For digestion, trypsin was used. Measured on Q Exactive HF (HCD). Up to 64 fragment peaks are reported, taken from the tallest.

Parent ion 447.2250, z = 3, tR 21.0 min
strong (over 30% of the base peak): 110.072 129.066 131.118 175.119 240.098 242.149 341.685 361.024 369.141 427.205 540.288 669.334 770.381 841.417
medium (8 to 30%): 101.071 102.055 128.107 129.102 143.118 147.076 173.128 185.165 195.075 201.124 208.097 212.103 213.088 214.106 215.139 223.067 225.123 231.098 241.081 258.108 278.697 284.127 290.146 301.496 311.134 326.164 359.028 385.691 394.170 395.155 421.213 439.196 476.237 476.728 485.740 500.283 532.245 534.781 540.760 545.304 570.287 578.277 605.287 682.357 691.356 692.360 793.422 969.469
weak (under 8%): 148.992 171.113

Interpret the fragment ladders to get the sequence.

The neutral mass of the precursor (m/z 447.2250, 3+) is 1338.653 Da.

y ladder as read from the C-terminus, with water plus a proton (19.018) as the base:
y1 175.119: +156.101 = R
y2 290.146: +115.027 = D
y3 427.205: +137.059 = H
y4 540.288: +113.083 = L/I
y5 669.334: +129.046 = E
y6 770.381: +101.047 = T
y7 841.417: +71.036 = A
y8 969.469: +128.052 = Q
Remaining mass between the last y ion and MH+: 370.19 = an unassigned stretch

The b-ion series, read from the N-terminus, with a start of 1.007 (one proton):
b2 242.149: +241.142 = a gap consistent with L/I + Q
b(n) 570.287: +328.138 = an unassigned stretch

Between the cleavages of b 242.149 and y 969.469, by the precursor mass: 129.05 = E

That gives [241.142]EQATELHDR; these steps do not settle the rest. Any L could be I.

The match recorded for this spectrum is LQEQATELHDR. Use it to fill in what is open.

Gap 241.142 -> LQ (241.143)
Whole peptide: calculated 1338.653 Da, measured 1338.653.

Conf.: 0.99
Annotated peaks:
101.071 imm Q
102.055 imm E
110.072 imm H
175.119 y1
213.088 internal TE-18
214.106 y3(2+)
225.123 b2-17
231.098 internal TE
240.098 internal QE-18
242.149 b2
258.108 internal QE
290.146 y2
326.164 y5-18(2+)
385.691 y6(2+)
421.213 y7(2+)
427.205 y3
476.237 y8-18(2+)
476.728 y8-17(2+)
540.288 y4
540.760 y9-18(2+)
570.287 b5
669.334 y5
770.381 y6
841.417 y7
969.469 y8